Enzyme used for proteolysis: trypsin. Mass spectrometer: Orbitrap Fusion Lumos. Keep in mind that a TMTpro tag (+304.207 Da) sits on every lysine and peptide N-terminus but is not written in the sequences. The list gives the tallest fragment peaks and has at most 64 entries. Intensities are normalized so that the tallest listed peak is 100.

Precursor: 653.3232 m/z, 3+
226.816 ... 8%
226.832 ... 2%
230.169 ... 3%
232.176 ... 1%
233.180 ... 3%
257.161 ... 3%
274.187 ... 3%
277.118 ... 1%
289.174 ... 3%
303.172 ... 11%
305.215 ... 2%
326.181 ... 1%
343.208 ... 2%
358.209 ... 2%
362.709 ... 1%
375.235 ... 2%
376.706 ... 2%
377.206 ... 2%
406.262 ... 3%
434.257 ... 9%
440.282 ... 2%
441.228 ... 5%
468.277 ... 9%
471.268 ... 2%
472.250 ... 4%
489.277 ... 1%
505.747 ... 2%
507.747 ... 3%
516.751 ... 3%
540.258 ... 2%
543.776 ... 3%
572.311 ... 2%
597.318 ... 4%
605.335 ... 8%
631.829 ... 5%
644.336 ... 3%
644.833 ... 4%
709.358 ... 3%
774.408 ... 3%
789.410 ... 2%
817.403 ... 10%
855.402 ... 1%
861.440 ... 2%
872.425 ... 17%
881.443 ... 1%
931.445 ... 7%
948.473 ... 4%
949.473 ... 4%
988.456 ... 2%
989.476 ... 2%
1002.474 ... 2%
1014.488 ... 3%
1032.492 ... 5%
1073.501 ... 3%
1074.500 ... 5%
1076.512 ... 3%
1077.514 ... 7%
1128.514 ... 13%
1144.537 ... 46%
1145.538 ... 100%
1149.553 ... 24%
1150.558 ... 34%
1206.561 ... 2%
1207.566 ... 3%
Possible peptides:
1) YHFEQ(deam)SSTTTQPAR (confidence 99%)
PTMs: deamidation on Q5 | Elemental formula: C79[13C]7H129N21[15N]2O29 | Mass error: -1.2 ppm | Explained intensity: 19% | Bond coverage: 10 of 13 | Residues whose order the peaks leave open: P12-R14
Matched peaks:
  343.21 y3
  471.27 y4
  572.31 y5
  774.41 y7
  861.44 y8
  948.47 y9
  1077.51 y10
  1206.56 y11
  468.28 b1
  605.34 b2
  303.17 b2++
  376.71 b3++
  881.44 b4
  441.23 b4++
  505.75 b5++
  326.18 y3-NH3
  931.45 y9-NH3
  540.26 b6-H2O++
  440.28 a1
  305.22 whole tag
  949.47 y9 isotope